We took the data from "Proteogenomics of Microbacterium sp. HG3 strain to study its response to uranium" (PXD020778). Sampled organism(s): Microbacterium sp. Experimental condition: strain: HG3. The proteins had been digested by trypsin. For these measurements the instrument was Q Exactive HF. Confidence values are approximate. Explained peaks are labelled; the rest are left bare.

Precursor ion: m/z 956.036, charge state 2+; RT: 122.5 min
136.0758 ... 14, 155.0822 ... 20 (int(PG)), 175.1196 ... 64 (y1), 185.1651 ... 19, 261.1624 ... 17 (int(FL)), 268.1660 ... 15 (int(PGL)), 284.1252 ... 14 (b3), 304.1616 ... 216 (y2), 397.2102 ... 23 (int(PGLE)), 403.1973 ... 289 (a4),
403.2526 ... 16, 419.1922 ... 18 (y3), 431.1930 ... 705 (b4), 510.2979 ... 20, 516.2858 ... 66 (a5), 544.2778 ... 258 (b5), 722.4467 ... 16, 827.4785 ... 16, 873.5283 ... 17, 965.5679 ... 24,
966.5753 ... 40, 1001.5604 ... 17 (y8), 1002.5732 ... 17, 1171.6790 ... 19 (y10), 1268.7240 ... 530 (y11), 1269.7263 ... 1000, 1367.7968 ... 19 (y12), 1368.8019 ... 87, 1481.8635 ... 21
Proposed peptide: (-17.03)-QTAFLVPGLEILVKDER, 99%
Molecular formula: C88H143N21O26
Theoretical neutral mass: 1910.0513 Da
Share of listed intensity explained: 64%
Bonds covered: 9 of 16
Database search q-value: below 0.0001
Stretches of unproven order: Q1-A3, G8-L9, E10-K14